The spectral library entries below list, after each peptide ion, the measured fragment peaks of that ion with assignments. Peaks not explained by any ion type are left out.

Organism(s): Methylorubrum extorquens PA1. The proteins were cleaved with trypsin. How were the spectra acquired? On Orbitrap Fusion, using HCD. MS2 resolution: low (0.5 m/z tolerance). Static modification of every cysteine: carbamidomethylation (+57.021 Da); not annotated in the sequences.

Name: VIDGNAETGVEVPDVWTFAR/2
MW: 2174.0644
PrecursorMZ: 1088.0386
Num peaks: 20
175.13 18 y_1
185.24 12 a_2
393.44 13 y_3
482.27 22 b_5-NH3
494.37 24 y_4
499.24 25 b_5
542.48 13 a_6
570.28 33 b_6
680.35 39 y_5
782.45 11 b_8-H2O
829.51 12 a_9
991.66 100 y_8
992.61 48 y_8 iso1
1090.62 26 y_9
1091.53 23 y_9 iso1
1219.70 27 y_10
1220.80 23 y_10 iso1
1375.92 28 y_12
1476.92 20 y_13
1478.00 11 y_13 iso1
Confidence: high, 99%

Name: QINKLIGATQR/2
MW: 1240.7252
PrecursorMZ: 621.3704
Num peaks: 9
214.21 10 a_2
475.39 6 y_4
532.47 24 y_5
557.37 10 y_10²⁺
580.45 11 b_5-NH3
612.64 100 precursor-H2O²⁺
645.45 24 y_6
758.58 9 y_7
1000.78 11 y_9
Confidence: high, 99%

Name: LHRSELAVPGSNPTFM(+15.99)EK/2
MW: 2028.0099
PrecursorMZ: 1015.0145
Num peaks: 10
423.19 8 y_3
768.47 12 y_6
807.60 16 b_7
878.74 25 a_8
906.66 100 b_8
907.68 13 b_8 iso1
1006.33 40 precursor-H2O²⁺
1123.61 51 y_10
1124.80 12 y_10 iso1
1261.88 24 b_12
Confidence: high, 99%